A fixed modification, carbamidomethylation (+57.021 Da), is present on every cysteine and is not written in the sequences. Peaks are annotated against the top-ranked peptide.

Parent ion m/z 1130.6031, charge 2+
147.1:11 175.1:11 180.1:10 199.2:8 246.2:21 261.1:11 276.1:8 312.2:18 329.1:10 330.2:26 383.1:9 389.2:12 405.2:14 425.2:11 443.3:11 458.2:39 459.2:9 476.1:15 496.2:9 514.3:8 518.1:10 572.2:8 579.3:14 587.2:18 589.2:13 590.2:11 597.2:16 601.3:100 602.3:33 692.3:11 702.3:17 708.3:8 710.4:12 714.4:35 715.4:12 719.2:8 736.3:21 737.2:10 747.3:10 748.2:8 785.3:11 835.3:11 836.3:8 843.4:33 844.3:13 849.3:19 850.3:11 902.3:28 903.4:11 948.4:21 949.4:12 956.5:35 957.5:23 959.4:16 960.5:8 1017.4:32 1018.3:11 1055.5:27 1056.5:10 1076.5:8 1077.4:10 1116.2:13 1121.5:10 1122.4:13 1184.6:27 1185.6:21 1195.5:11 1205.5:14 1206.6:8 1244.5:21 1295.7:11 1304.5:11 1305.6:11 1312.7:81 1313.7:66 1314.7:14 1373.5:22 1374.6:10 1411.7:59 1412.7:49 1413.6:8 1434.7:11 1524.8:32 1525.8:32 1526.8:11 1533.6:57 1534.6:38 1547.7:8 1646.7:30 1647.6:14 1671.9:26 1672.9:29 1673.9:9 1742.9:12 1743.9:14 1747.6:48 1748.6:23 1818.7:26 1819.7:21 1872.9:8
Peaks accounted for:
| m/z | ion |
|---|---|
| 175.1 | y1 |
| 261.1 | b2 |
| 389.2 | b3 |
| 405.2 | y3 |
| 518.1 | b4 |
| 572.2 | b5-NH3 |
| 589.2 | b5 |
| 601.3 | y5 |
| 602.3 | y5 iso1 |
| 708.3 | a6 |
| 714.4 | y6 |
| 715.4 | y6 iso1 |
| 719.2 | b6-NH3 |
| 736.3 | b6 |
| 737.2 | b6 iso1 |
| 843.4 | y7 |
| 844.3 | y7 iso1 |
| 849.3 | b7 |
| 850.3 | b7 iso1 |
| 948.4 | b8 |
| 949.4 | b8 iso1 |
| 956.5 | y8 |
| 957.5 | y8 iso1 |
| 1055.5 | y9 |
| 1056.5 | y9 iso1 |
| 1076.5 | b9 |
| 1121.5 | precursor-H2O++ |
| 1184.6 | y10 |
| 1185.6 | y10 iso1 |
| 1205.5 | b10 |
| 1206.6 | b10 iso1 |
| 1304.5 | b11 |
| 1312.7 | y11 |
| 1313.7 | y11 iso1 |
| 1411.7 | y12 |
| 1412.7 | y12 iso1 |
| 1524.8 | y13 |
| 1525.8 | y13 iso1 |
| 1671.9 | y14 |
| 1672.9 | y14 iso1 |
| 1742.9 | y15 |
| 1743.9 | y15 iso1 |
Top hit: IM(ox)QEAFLVQEVIELPVTER - 99%
Molecular formula: C101H166N24O32S; Calculated monoisotopic mass: 2259.1821 Da; Mass error: +4.2 ppm; Matched intensity: 52%; Bonds covered: 15 of 18; From protein: TBC1 domain family member 10A (Tbc1d10a, P58802); Protein positions: 341-359; Precursor neutral mass: 2259.192 Da; Stretches of unproven order: I1-M2, P15-V16, T17-E18

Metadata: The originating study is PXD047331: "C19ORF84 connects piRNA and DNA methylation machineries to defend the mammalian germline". Organism: Mus musculus. Proteins were cut into peptides with trypsin. Instrument: Orbitrap Fusion Lumos (fragmentation by HCD). Fragment tolerance: 0.5 m/z.